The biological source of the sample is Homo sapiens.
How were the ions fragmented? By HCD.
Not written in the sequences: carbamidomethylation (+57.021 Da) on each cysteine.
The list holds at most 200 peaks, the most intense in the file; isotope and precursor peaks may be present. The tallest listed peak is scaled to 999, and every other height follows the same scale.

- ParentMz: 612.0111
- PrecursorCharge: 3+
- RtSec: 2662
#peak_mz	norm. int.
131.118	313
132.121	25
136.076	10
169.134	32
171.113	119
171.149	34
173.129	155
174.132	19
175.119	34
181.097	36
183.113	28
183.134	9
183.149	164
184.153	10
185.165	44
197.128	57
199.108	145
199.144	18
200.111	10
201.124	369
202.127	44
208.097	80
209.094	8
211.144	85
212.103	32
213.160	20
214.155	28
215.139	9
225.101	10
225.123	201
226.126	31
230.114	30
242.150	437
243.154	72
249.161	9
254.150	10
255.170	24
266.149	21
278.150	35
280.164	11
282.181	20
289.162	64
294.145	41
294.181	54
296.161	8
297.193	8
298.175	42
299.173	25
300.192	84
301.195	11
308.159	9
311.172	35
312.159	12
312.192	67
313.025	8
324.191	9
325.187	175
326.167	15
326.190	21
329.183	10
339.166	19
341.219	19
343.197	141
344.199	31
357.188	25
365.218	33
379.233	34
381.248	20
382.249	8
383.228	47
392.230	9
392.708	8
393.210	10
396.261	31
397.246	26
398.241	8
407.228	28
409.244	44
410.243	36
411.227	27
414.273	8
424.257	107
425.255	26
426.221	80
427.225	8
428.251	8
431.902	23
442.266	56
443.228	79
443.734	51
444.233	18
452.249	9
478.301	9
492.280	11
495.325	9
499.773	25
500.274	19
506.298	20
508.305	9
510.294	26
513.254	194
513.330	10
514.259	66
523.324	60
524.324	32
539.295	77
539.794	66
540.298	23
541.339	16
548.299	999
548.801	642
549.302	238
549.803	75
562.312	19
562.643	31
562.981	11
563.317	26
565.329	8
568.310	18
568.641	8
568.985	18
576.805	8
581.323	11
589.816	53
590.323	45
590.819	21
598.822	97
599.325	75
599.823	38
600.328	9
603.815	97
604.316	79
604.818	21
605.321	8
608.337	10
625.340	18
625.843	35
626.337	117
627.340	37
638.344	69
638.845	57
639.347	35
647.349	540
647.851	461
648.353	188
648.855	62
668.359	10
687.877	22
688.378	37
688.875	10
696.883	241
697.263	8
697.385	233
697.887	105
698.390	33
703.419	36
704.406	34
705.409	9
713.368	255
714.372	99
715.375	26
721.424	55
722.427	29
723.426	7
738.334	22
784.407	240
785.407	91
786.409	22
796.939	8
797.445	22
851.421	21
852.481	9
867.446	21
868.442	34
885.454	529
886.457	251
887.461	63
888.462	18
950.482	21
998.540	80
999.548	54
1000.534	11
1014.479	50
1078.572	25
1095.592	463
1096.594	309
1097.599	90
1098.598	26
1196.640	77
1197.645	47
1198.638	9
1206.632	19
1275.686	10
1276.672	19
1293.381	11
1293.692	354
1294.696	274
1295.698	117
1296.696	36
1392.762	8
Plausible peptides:
* LQTVVPTPITASLSHNR 0.99
Formula: C80H136N24O25
Mass error: +0.3 ppm
Matched intensity: 87%
Source protein: tRNA-splicing endonuclease subunit Sen15 (TSEN15, Q8WW01)
Organism: Homo sapiens
Order taken from the database: L1-Q2
Assignments: internal VP-CO at 169.13 | internal PT-CO at 171.11 | internal VV-CO at 171.15 | internal TV-CO at 173.13 | internal TV-CO iso1 at 174.13 | y1+ at 175.12 | internal PT-H2O at 181.10 | internal TV-H2O at 183.11 | internal PI-CO at 183.15 | internal PI-CO iso1 at 184.15 | internal VP at 197.13 | internal PT at 199.11 | internal VV at 199.14 | internal PT iso1 at 200.11 | internal TV at 201.12 | internal TV iso1 at 202.13 | internal PI at 211.14 | internal QT-H2O at 212.10 | a2+ at 214.16 | internal IT at 215.14 | b2-NH3+ at 225.12 | b2-NH3+ iso1 at 226.13 | internal QT at 230.11 | b2+ at 242.15 | b2+ iso1 at 243.15 | internal PTP-H2O at 278.15 | internal VPT-H2O at 280.16 | internal TVV-H2O at 282.18 | y2+ at 289.16 | internal TPI-H2O at 294.18 | internal PTP at 296.16 | internal VPT at 298.18 | internal TVV at 300.19 | internal TVV iso1 at 301.20 | internal QTV-H2O at 311.17 | internal TPI at 312.19 | b3-H2O+ at 325.19 | b3-H2O+ iso1 at 326.19 | internal QTV at 329.18 | b3+ at 343.20 | b3+ iso1 at 344.20 | y6++ at 357.19 | internal PITA at 383.23 | y7++ at 392.71 | internal TVVP at 397.25 | internal PTPI at 409.24 | a4+ at 414.27 | b4-H2O+ at 424.26 | y3+ at 426.22 | y3+ iso1 at 427.23 | internal QTVV at 428.25 | b4+ at 442.27 | y8++ at 443.23 | y8++ iso1 at 443.73 | y8++ iso2 at 444.23 | y9++ at 499.77 | y9++ iso1 at 500.27 | internal PTPIT at 510.29 | y4+ at 513.25 | y4+ iso1 at 514.26 | b5-H2O+ at 523.32 | b5-H2O+ iso1 at 524.32 | y10-H2O++ at 539.30 | y10-H2O++ iso1 at 539.79 | y10-H2O++ iso2 at 540.30 | b5+ at 541.34 | y10++ at 548.30 | y10++ iso1 at 548.80 | y10++ iso2 at 549.30 | y10++ iso3 at 549.80 | y11-H2O++ at 589.82 | y11-H2O++ iso1 at 590.32 | y11-H2O++ iso2 at 590.82 | y11++ at 598.82 | y11++ iso1 at 599.33 | y11++ iso2 at 599.82 | y11++ iso3 at 600.33 | y5+ at 626.34 | y5+ iso1 at 627.34 | y12-H2O++ at 638.34 | y12-H2O++ iso1 at 638.85 | y12-H2O++ iso2 at 639.35 | y12++ at 647.35 | y12++ iso1 at 647.85 | y12++ iso2 at 648.35 | y12++ iso3 at 648.86 | y13-H2O++ at 687.88 | y13-H2O++ iso1 at 688.38 | y13-H2O++ iso2 at 688.88 | y13++ at 696.88 | y13++ iso1 at 697.39 | y13++ iso2 at 697.89 | y13++ iso3 at 698.39 | y6+ at 713.37 | y6+ iso1 at 714.37 | y6+ iso2 at 715.38 | b7-H2O+ at 721.42 | b7-H2O+ iso1 at 722.43 | b7-H2O+ iso2 at 723.43 | y7+ at 784.41 | y7+ iso1 at 785.41 | y7+ iso2 at 786.41 | y15++ at 796.94 | y8-H2O+ at 867.45 | y8+ at 885.45 | y8+ iso1 at 886.46 | y8+ iso2 at 887.46 | y8+ iso3 at 888.46 | y9+ at 998.54 | y9+ iso1 at 999.55 | y10-NH3+ at 1078.57 | y10+ at 1095.59 | y10+ iso1 at 1096.59 | y10+ iso2 at 1097.60 | y10+ iso3 at 1098.60 | y11+ at 1196.64 | y11+ iso1 at 1197.65 | y12-H2O+ at 1275.69 | y12-NH3+ at 1276.67 | y12+ at 1293.69 | y12+ iso1 at 1294.70 | y12+ iso2 at 1295.70 | y12+ iso3 at 1296.70 | y13+ at 1392.76